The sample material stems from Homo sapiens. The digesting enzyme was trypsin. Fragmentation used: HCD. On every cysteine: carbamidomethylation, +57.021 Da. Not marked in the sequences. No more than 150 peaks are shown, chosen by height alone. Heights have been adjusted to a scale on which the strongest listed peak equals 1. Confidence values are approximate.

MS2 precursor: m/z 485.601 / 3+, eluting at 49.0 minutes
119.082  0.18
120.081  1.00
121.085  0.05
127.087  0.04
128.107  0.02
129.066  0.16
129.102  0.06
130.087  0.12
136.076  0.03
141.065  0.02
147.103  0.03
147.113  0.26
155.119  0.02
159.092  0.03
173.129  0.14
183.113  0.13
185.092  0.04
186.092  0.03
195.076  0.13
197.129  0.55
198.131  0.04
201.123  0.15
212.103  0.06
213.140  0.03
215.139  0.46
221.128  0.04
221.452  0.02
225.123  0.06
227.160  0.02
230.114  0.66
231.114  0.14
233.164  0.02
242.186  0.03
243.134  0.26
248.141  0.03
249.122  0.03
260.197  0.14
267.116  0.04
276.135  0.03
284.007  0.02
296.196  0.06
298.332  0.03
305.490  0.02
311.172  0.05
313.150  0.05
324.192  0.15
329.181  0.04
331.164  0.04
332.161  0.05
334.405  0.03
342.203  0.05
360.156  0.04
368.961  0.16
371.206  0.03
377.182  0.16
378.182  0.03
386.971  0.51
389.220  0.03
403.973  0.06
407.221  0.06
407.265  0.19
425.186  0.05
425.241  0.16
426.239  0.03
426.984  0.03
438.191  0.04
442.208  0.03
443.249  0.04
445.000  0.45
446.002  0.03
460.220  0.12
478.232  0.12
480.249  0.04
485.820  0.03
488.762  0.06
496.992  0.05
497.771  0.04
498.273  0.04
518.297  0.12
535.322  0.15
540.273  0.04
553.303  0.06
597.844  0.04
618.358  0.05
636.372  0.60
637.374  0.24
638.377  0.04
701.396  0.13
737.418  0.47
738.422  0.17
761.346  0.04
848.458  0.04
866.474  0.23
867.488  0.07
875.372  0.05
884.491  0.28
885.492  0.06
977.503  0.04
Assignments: 147.11 = y1 | 260.20 = y2 | 407.27 = y3 | 535.32 = y4 | 636.37 = y5 | 737.42 = y6 | 884.49 = y7 | 243.13 = b2 | 342.20 = b3 | 443.25 = b4 | 129.10 = y1-18 | 130.09 = y1-17 | 242.19 = y2-18 | 518.30 = y4-17 | 618.36 = y5-18 | 866.47 = y7-18 | 497.77 = y8-18^2+ | 225.12 = b2-18 | 324.19 = b3-18 | 425.24 = b4-18 | 553.30 = b5-18 | 215.14 = a2 | 173.13 = internal VT-28 | 183.11 = internal VT-18 | 201.12 = internal VT | 212.10 = internal TQ-18 | 221.13 = internal FT-28 | 230.11 = internal TQ | 231.11 = internal FT-18 | 248.14 = internal QF-28 | 249.12 = internal FT | 276.14 = internal QF | 311.17 = internal VTQ-18 | 329.18 = internal VTQ | 377.18 = internal TQF | 389.22 = internal QFL | 478.23 = internal TQFT | 120.08 = F immonium | 121.09 = F immonium M+1 | 378.18 = internal TQF M+1 | 498.27 = y8-18^2+ M+1 | 637.37 = y5 M+1 | 638.38 = y5 M+2 | 738.42 = y6 M+1 | 885.49 = y7 M+1
Top hit: EIVTQFTTQFLK (99%)
Molecular formula: C68H107N15O20
Monoisotopic mass: 1453.7817 Da
Backbone bonds with an ion: 10 of 11